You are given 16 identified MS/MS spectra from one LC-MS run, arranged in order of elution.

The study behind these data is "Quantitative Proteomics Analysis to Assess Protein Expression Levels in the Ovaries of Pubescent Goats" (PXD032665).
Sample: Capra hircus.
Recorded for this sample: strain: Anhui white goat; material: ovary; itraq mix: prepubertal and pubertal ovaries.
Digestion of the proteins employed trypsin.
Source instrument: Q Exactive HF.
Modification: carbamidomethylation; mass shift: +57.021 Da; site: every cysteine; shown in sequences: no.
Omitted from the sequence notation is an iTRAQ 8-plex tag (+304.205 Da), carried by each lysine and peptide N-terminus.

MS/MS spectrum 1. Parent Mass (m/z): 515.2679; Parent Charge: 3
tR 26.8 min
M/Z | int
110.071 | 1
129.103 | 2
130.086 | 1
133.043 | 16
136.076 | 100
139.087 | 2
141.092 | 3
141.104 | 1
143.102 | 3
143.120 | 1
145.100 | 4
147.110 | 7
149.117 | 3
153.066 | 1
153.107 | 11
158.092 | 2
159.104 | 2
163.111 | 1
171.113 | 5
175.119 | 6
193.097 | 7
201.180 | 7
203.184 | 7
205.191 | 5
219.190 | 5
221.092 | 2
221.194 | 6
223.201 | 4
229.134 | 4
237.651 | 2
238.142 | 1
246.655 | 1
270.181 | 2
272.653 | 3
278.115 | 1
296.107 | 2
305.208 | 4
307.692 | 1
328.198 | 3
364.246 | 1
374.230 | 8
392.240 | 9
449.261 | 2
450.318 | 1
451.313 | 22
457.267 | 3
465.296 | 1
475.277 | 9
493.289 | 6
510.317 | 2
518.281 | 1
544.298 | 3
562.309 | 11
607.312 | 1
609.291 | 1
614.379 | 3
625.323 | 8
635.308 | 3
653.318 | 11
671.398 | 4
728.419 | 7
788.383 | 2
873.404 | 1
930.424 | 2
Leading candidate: STCYGGYK
Chance of being right: 99%
Alternative assignments: nothing close
Elemental formula: C54[13C]14H106N16[15N]2O20S
Interpreted peaks:
133.043 imm. C(cam)
136.076 imm. Y
193.097 internal YG-CO
221.092 internal YG
305.208 cleaved tag
307.692 y2++
364.246 a1+
392.240 b1+
451.313 y1+
465.296 a2+
475.277 b2-H2O+
493.289 b2+
614.379 y2+
625.323 a3+
635.308 b3-H2O+
653.318 b3+
671.398 y3+
728.419 y4+
873.404 b5+
930.424 b6+

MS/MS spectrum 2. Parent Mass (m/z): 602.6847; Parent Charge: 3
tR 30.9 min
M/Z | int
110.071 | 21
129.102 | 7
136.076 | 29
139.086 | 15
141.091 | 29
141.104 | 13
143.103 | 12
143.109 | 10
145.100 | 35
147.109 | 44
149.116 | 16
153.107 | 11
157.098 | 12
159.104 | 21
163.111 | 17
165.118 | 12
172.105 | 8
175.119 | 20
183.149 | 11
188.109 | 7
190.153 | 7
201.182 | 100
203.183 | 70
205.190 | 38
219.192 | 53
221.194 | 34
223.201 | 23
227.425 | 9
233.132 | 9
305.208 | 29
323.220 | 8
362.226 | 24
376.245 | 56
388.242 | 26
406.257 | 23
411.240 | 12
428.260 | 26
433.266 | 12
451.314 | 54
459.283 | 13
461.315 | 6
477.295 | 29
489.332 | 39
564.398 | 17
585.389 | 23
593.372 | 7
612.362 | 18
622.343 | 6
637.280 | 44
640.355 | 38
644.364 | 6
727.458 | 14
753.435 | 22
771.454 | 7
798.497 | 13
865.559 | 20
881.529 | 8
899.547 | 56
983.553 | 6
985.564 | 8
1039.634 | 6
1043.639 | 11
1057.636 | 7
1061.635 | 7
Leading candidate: GCDPLVKPVGR
Chance of being right: 85%
Alternative assignments: nothing close
Elemental formula: C65[13C]14H136N22[15N]2O21S
Interpreted peaks:
175.119 y1+
411.240 y4-NH3+
428.260 y4+
585.389 y8++
637.280 b3+

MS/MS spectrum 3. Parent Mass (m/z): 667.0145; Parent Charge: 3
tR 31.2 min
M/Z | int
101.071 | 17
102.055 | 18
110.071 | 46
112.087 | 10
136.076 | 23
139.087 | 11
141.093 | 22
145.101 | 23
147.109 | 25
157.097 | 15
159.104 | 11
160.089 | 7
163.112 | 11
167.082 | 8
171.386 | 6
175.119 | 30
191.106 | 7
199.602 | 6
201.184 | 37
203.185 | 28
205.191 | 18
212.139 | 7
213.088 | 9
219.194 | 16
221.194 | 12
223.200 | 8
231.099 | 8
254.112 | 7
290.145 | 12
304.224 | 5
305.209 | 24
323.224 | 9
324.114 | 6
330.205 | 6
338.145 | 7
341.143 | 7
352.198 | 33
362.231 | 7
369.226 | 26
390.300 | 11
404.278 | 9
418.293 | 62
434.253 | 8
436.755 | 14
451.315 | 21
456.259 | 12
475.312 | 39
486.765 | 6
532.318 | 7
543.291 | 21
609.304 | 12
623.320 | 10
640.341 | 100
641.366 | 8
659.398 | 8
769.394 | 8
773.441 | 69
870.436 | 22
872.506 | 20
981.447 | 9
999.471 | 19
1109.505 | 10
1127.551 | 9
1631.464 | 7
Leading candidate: IGPSNVQETEPSSPPR
Chance of being right: 99%
Alternative assignments: nothing close
Elemental formula: C78[13C]7H139N24[15N]O30
Interpreted peaks:
101.071 imm. Q
102.055 imm. E
112.087 imm. R-NH3
175.119 y1+
213.088 internal ET-H2O
231.099 internal ET
352.198 y3-NH3+
369.226 y3+
390.300 a1+
418.293 b1+
456.259 y4+
475.312 b2+
543.291 y5+
623.320 y6-NH3+
640.341 y6+
659.398 b4+
769.394 y7+
773.441 b5+
870.436 y8+
872.506 b6+
981.447 y9-H2O+
999.471 y9+
1109.505 y10-H2O+
1127.551 y10+

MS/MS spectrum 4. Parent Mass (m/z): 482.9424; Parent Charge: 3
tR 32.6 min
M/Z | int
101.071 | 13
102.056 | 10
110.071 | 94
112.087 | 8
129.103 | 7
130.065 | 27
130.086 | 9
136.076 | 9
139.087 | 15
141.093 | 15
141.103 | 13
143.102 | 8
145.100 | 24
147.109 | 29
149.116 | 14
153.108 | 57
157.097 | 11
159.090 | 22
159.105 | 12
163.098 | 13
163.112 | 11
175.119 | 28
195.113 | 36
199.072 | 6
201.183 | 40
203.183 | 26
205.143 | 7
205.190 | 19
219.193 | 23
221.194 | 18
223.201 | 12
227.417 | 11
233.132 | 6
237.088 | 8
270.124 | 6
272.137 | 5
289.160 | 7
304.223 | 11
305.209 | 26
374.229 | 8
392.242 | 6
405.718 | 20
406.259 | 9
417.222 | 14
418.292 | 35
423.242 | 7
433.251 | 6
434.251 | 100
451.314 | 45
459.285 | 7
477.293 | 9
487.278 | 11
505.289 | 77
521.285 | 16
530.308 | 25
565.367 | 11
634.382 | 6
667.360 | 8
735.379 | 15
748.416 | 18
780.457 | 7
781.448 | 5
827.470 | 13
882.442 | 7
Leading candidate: IFSQHLQNR
Chance of being right: 99%
Alternative assignments: nothing close
Elemental formula: C57[13C]7H103N20[15N]O17
Interpreted peaks:
101.071 imm. Q
110.071 imm. H
112.087 imm. R-NH3
175.119 y1+
272.137 y2-NH3+
289.160 y2+
417.222 y3+
418.292 b1+
530.308 y4+
565.367 b2+
634.382 b3-H2O+
667.360 y5+
780.457 b4+
882.442 y7+

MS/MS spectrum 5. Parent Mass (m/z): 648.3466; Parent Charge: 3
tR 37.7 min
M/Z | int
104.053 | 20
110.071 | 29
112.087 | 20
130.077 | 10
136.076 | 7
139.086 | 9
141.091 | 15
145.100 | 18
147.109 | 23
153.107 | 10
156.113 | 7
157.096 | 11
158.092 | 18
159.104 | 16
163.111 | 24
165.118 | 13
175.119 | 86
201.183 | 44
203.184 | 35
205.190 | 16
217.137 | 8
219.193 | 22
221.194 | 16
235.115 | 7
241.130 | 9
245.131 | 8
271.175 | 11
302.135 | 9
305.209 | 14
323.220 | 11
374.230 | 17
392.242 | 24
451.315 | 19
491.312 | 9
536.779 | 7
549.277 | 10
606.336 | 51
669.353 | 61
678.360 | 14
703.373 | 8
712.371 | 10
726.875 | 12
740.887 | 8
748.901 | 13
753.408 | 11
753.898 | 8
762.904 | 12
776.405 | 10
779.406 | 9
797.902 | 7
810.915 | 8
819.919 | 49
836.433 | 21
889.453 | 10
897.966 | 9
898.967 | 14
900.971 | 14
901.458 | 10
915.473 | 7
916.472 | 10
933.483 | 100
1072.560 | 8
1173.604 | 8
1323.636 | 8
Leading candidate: SVDFTRPGTASTMLR
Chance of being right: 99%
Alternative assignments: nothing close
Elemental formula: C76[13C]7H139N24[15N]O26S
Interpreted peaks:
104.053 imm. M
112.087 imm. R-NH3
158.092 y1-NH3+
175.119 y1+
217.137 internal ML-CO
245.131 internal ML
271.175 y2-NH3+
392.242 b1+
491.312 b2+
536.779 y10-NH3++
606.336 b3+
669.353 y12++
678.360 y6+
703.373 b11-H2O++
712.371 b11++
726.875 y13++
753.408 b4+
753.898 b12-H2O++
762.904 b12++
776.405 y14++
779.406 y7+
819.919 b13-NH3++
836.433 y8+
915.473 y9-H2O+
916.472 y9-NH3+
933.483 y9+
1072.560 y10-NH3+
1173.604 y11-NH3+

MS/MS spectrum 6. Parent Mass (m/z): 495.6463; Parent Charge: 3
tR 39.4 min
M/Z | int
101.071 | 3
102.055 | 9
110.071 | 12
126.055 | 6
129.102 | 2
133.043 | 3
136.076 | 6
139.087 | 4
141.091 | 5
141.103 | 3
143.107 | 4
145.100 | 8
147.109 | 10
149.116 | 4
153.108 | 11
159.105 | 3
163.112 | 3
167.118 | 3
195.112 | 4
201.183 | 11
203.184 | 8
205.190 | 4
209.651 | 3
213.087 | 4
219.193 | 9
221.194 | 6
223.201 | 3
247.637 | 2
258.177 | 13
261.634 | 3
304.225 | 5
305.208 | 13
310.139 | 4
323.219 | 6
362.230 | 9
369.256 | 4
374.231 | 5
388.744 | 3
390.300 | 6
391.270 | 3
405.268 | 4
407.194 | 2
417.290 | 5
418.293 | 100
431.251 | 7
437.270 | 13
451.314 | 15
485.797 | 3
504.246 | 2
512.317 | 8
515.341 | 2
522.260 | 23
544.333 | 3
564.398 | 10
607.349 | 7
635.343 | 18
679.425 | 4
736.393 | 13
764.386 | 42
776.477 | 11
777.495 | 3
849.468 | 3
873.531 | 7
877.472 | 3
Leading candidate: LPPPPDIK
Chance of being right: 99%
Alternative assignments: nothing close
Elemental formula: C56[13C]14H117N15[15N]2O17
Interpreted peaks:
305.208 cleaved tag
310.139 internal PPD
388.744 y4++
390.300 a1+
418.293 b1+
437.270 y5++
451.314 y1+
485.797 y6++
504.246 internal PPPPD
515.341 b2+
564.398 y2+
679.425 y3+
776.477 y4+
873.531 y5+

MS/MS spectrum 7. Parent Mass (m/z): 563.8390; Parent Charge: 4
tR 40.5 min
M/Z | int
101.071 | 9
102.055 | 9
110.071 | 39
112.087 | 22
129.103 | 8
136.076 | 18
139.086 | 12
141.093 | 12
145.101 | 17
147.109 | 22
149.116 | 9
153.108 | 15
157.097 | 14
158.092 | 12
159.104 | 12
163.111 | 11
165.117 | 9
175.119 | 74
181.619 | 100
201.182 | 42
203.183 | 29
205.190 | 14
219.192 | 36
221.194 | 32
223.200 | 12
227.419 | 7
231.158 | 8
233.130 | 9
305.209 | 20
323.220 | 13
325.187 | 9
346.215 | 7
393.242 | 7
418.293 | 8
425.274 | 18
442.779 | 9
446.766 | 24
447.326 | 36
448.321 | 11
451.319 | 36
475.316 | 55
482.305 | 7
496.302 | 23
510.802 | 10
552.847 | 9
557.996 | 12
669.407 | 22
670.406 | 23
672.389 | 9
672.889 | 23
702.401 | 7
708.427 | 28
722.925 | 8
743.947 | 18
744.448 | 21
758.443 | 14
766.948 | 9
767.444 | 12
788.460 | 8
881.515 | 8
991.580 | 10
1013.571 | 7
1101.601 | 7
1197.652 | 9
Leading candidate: RVQFGVLSPDELKR
Chance of being right: 90%
Alternative assignments: nothing close
Elemental formula: C87[13C]14H170N28[15N]2O27
Interpreted peaks:
101.071 imm. Q
102.055 imm. E
112.087 imm. R-NH3
158.092 y1-NH3+
175.119 y1+
231.158 b1++
305.209 cleaved tag
425.274 y4++
446.766 b5++
496.302 b6++
552.847 b7++
672.389 y9-NH3++
702.401 b10++
991.580 b6+

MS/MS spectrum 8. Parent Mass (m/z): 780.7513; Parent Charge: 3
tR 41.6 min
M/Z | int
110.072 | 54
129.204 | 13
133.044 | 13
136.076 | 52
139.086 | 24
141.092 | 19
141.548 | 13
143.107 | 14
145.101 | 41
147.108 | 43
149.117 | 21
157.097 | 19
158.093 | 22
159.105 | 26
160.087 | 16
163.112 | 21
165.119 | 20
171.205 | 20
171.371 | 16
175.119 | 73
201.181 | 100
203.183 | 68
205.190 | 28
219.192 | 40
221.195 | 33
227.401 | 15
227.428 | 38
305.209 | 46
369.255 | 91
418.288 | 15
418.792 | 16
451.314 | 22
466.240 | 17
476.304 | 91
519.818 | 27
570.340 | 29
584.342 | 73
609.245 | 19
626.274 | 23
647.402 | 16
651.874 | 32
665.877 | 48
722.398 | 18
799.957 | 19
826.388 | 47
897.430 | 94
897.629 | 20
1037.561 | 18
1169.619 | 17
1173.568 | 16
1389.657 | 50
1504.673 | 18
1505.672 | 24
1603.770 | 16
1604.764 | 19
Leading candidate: KVDSEYIATVCGSFR
Chance of being right: 99%
Alternative assignments: nothing close
Elemental formula: C89[13C]14H166N26[15N]2O31S
Interpreted peaks:
133.044 imm. C(cam)
136.076 imm. Y
158.093 y1-NH3+
175.119 y1+
369.255 b1++
418.792 b2++
466.240 y4+
476.304 b3++
519.818 b4++
584.342 b5++
609.245 y5-NH3+
626.274 y5+
665.877 b6++
799.957 b9-NH3++
826.388 y7+
897.430 y8+
1173.568 y10+
1389.657 y12+
1504.673 y13+
1505.672 y13+ 13C
1603.770 y14+
1604.764 y14+ 13C

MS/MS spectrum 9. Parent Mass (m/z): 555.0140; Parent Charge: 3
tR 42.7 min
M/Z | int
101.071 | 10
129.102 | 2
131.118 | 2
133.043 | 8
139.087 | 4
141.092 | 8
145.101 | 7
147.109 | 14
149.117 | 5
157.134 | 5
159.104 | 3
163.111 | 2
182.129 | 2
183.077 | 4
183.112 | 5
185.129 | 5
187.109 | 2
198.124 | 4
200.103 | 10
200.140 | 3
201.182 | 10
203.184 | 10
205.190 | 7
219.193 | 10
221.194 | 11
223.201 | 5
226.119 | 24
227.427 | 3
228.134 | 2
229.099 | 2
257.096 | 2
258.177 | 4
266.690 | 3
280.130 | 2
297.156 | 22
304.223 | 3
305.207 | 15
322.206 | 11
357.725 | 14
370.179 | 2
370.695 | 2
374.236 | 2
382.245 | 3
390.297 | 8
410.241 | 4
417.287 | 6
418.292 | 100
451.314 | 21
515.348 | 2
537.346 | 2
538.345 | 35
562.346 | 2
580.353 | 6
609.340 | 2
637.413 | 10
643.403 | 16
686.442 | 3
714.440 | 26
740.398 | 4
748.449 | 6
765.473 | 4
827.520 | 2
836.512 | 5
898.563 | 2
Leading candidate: IPQAIAQVSK
Chance of being right: 99%
Alternative assignments: nothing close
Elemental formula: C61[13C]14H131N19[15N]2O20
Interpreted peaks:
101.071 imm. Q
198.124 internal PQ-CO
200.103 internal QA
200.140 internal QV-CO
226.119 internal PQ
228.134 internal QV
297.156 internal PQA
305.207 cleaved tag
374.236 y4-H2O++
390.297 a1+
410.241 y5-NH3++
418.292 b1+
451.314 y1+
515.348 b2+
538.345 y2+
637.413 y3+
643.403 b3+
686.442 a4+
714.440 b4+
748.449 y4-NH3+
765.473 y4+
827.520 b5+
836.512 y5+
898.563 b6+

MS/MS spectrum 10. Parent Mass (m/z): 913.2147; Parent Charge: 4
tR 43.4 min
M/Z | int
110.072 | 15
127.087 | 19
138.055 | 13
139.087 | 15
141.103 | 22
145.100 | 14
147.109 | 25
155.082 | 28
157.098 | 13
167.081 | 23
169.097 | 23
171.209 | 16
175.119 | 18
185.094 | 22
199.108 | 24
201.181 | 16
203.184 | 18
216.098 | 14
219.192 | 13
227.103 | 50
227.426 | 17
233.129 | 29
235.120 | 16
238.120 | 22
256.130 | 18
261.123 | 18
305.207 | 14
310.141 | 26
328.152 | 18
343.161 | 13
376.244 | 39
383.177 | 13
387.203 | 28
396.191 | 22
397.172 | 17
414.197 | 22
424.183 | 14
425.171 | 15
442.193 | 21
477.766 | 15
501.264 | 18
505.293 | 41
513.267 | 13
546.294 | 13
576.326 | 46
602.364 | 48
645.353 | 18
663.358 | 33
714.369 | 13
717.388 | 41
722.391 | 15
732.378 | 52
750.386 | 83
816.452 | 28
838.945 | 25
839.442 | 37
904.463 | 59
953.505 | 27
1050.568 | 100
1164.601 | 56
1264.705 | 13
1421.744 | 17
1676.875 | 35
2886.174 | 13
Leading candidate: AEASSPGPYLSPETNPAPSASAVNPHVDLTNVR
Chance of being right: 90%
Alternative assignments: nothing close
Elemental formula: C151[13C]7H249N44[15N]O54
Interpreted peaks:
110.072 imm. H
127.087 internal PG-CO
141.103 internal PA-CO
155.082 internal PG
157.098 internal SP-CO
167.081 internal SP-H2O
169.097 internal PA
175.119 y1+
185.094 internal SP
199.108 internal PE-CO
216.098 internal TN
227.103 internal PE
233.129 internal PY-CO
235.120 internal PH
238.120 internal APS-H2O
256.130 internal APS
261.123 internal PY
310.141 internal PET-H2O
328.152 internal PET
343.161 internal ASSP
376.244 b1+
414.197 internal PSASA
442.193 internal PETN
505.293 b2+
513.267 internal PSASAV
576.326 b3+
602.364 y5+
645.353 b4-H2O+
663.358 b4+
717.388 y6+
732.378 b5-H2O+
750.386 b5+
816.452 y7+
838.945 y16++
839.442 y16++ 13C
904.463 b7+
953.505 y8+
1050.568 y9+
1164.601 b9+
1421.744 y13+
1676.875 y16+

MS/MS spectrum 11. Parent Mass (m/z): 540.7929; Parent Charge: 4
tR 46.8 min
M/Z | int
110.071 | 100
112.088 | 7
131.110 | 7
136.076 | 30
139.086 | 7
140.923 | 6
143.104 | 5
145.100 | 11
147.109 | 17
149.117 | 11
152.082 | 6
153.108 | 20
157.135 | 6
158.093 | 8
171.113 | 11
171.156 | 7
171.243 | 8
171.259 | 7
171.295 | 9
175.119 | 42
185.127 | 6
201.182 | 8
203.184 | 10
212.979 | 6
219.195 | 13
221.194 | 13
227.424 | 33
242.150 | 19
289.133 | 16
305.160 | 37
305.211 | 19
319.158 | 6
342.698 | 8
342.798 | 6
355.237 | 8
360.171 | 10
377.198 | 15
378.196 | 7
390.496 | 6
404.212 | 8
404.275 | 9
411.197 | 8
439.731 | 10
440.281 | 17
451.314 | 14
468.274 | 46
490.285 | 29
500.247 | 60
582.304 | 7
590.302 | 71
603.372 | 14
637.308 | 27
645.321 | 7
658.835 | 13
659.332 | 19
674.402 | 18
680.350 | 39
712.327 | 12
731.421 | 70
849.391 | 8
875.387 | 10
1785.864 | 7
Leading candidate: YPDIRDDHIGALLAMR
Chance of being right: 99%
Alternative assignments: nothing close
Elemental formula: C88[13C]7H154N27[15N]O27S
Interpreted peaks:
110.071 imm. H
112.088 imm. R-NH3
136.076 imm. Y
157.135 internal AL-CO
158.093 y1-NH3+
171.113 internal IG
175.119 y1+
185.127 internal AL
242.150 internal IGA
289.133 y2-NH3+
305.211 cleaved tag
355.237 internal IGAL
360.171 y3-NH3+
377.198 y3+
440.281 a1+
468.274 b1+
490.285 y4+
500.247 internal DIRD
590.302 b7++
603.372 y5+
658.835 b8++
659.332 b8++ 13C
674.402 y6+
680.350 b3+
712.327 internal PDIRDD
731.421 y7+

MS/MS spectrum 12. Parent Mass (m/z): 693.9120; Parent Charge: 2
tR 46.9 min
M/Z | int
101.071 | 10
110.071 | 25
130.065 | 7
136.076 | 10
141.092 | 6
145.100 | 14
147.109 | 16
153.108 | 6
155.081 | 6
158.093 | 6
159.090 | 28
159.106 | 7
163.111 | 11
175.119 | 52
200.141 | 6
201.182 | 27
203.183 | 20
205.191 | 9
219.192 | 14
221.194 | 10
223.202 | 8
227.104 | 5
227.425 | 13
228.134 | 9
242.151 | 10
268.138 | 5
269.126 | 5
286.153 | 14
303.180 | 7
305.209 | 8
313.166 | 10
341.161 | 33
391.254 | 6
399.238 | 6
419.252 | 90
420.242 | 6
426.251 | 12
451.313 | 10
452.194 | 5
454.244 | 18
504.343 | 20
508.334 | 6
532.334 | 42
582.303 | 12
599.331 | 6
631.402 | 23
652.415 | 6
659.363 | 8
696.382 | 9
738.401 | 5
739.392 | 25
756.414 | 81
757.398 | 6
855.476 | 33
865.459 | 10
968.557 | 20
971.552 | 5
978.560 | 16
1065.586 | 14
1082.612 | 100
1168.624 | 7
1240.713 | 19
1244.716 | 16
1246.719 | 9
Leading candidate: NIVPGWLQR
Chance of being right: 99%
Alternative assignments: nothing close
Elemental formula: C57[13C]7H103N18[15N]O15
Interpreted peaks:
101.071 imm. Q
155.081 internal PG
158.093 y1-NH3+
159.090 imm. W
175.119 y1+
286.153 y2-NH3+
305.209 cleaved tag
341.161 internal PGW
391.254 a1+
419.252 b1+
454.244 internal PGWL
504.343 a2+
532.334 b2+
631.402 b3+
659.363 y5+
756.414 y6+
855.476 y7+
968.557 y8+
971.552 b6+

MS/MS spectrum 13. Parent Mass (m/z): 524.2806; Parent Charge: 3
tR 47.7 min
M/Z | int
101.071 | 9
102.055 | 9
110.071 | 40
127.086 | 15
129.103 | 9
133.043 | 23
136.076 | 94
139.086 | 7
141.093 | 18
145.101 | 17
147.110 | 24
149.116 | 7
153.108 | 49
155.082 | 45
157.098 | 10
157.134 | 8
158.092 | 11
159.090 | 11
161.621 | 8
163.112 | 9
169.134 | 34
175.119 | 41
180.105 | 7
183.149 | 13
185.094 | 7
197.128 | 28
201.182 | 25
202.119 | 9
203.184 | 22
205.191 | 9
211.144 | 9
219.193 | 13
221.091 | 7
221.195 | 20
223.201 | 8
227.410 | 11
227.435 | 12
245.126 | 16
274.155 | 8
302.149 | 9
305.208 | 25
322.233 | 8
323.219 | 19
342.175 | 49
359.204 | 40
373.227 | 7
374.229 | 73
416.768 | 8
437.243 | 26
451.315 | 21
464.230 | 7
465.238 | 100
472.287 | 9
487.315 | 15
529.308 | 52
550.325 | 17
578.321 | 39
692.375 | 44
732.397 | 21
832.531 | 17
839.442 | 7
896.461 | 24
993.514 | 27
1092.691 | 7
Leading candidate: CLPGFYGLPSR
Chance of being right: 99%
Alternative assignments: nothing close
Elemental formula: C65[13C]7H111N18[15N]O18S
Interpreted peaks:
127.086 internal PG-CO
133.043 imm. C(cam)
136.076 imm. Y
155.082 internal PG
158.092 y1-NH3+
175.119 y1+
180.105 y3++
183.149 internal LP-CO
211.144 internal LP
221.091 internal YG
245.126 y2-NH3+
302.149 internal PGF
342.175 y3-NH3+
359.204 y3+
437.243 a1+
465.238 b1+
472.287 y4+
529.308 y5+
550.325 a2+
578.321 b2+
692.375 y6+
732.397 b4+
839.442 y7+
896.461 y8+
993.514 y9+

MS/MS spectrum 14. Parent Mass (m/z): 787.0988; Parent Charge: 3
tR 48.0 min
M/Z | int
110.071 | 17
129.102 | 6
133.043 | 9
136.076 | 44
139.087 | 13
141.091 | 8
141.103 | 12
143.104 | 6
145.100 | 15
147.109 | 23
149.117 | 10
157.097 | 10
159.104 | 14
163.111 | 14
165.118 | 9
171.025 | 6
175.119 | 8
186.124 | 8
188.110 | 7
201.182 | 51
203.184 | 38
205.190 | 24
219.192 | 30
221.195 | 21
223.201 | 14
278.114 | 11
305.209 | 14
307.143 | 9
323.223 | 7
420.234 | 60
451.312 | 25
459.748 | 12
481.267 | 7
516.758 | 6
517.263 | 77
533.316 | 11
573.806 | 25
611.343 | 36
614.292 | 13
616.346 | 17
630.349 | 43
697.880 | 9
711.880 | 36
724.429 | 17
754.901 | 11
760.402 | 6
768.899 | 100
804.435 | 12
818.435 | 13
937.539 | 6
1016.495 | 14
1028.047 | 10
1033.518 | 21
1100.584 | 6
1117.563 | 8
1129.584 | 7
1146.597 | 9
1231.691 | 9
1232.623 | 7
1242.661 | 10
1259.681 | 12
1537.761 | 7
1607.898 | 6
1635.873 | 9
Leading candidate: DLGGRDDLLYNVICK
Chance of being right: 99%
Alternative assignments: nothing close
Elemental formula: C89[13C]14H171N27[15N]2O31S
Interpreted peaks:
133.043 imm. C(cam)
136.076 imm. Y
278.114 internal YN
305.209 cleaved tag
420.234 b1+
451.312 y1+
459.748 b6++
517.263 b7++
533.316 b2+
573.806 b8++
611.343 y2+
630.349 b9++
711.880 b10++
724.429 y3+
760.402 b11-NH3++
768.899 b11++
818.435 b12++
937.539 y5+
1016.495 b7-NH3+
1033.518 b7+
1100.584 y6+
1129.584 b8-NH3+
1146.597 b8+
1231.691 a9+
1242.661 b9-NH3+
1259.681 b9+
1635.873 b12+

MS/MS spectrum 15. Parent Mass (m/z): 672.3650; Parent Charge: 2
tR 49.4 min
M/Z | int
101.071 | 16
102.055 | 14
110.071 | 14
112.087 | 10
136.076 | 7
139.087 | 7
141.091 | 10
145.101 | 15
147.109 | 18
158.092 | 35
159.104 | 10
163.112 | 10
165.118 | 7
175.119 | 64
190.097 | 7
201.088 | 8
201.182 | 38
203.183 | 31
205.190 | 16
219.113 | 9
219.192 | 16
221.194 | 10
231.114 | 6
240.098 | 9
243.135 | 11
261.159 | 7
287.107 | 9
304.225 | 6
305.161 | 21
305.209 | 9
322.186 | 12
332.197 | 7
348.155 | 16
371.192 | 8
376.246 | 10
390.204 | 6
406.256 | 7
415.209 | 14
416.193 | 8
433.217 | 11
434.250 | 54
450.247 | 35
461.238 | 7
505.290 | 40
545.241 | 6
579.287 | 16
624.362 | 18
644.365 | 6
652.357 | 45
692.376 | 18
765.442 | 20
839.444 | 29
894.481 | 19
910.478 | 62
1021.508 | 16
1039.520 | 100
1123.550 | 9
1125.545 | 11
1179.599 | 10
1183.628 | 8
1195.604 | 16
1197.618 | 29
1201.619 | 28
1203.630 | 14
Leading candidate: EAFLEQFR
Chance of being right: 99%
Alternative assignments: nothing close
Elemental formula: C55[13C]7H94N15[15N]O17
Interpreted peaks:
101.071 imm. Q
102.055 imm. E
112.087 imm. R-NH3
158.092 y1-NH3+
175.119 y1+
219.113 internal AF
243.135 internal LE
261.159 internal FL
305.161 y2-NH3+
305.209 cleaved tag
322.186 y2+
332.197 internal AFL
371.192 internal LEQ
390.204 internal FLE
406.256 a1+
433.217 y3-NH3+
434.250 b1+
450.247 y3+
461.238 internal AFLE
505.290 b2+
579.287 y4+
624.362 a3+
652.357 b3+
692.376 y5+
765.442 b4+
839.444 y6+
894.481 b5+
910.478 y7+

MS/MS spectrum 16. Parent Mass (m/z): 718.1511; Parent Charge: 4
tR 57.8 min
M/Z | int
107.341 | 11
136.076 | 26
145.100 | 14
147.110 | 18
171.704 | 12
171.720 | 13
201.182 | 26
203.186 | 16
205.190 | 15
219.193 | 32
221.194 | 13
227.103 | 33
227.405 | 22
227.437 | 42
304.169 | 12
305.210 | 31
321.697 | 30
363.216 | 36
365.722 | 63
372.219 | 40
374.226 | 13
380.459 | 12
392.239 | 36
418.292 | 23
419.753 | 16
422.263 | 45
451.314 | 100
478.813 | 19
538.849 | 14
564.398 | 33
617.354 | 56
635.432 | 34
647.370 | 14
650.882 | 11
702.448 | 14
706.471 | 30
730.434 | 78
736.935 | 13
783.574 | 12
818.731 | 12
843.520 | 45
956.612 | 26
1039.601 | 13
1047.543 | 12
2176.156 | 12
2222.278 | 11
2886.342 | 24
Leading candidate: SPQLILVNMASFPECTAAAIK
Chance of being right: 90%
Alternative assignments: nothing close
Elemental formula: C114[13C]14H213N31[15N]2O36S2
Interpreted peaks:
305.210 cleaved tag
392.239 b1+
451.314 y1+
564.398 y2+
617.354 b3+
635.432 y3+
706.471 y4+
730.434 b4+
843.520 b5+
956.612 b6+